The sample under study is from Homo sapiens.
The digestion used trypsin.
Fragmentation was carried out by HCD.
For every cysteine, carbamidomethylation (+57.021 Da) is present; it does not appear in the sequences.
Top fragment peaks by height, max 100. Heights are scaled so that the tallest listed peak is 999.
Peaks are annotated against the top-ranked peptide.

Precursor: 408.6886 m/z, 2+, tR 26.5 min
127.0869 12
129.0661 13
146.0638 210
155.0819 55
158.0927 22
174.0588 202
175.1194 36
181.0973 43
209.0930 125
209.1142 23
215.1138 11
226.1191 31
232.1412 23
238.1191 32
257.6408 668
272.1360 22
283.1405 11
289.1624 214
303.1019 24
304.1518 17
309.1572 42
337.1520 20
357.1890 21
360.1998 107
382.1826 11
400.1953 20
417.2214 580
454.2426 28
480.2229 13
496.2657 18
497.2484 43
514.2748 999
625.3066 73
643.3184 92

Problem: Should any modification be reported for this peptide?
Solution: Yes. Modification(s): acetylation on the N-terminus.

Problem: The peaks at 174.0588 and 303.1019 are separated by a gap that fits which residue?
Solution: A gap of 129.0431 fits glutamate (E), residue mass 129.0426.

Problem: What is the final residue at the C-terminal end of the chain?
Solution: Arginine [R].

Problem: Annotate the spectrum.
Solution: 514.27 [y6], 257.64 [y6(2+)], 417.22 [y5], 289.16 [y3], 146.06 [a1], 174.06 [b1], 360.20 [y4], 643.32 [y7], 625.31 [y7-H2O], 155.08 [internal-PG], 497.25 [y6-NH3], 175.12 [y1], 226.12 [internal-PGA], 303.10 [b2], 232.14 [y2], 209.11 [y5(2+)], 272.14 [y3-NH3], 158.09 [y1-NH3], 400.20 [y5-NH3], 129.07 [internal-GA], 127.09 [internal-PG-CO], 215.11 [y2-NH3], 283.14 [internal-PGAG]

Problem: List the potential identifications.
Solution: [Acetyl]-MEPGAGGR
Chance of being right: 99%
Runners-up: none close

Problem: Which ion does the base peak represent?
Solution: Identity of m/z 514.2748: y6 - the last 6 residues (PGAGGR), charge 1+.

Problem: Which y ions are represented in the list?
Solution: y1, y2, y3, y4, y5, y6 and y7.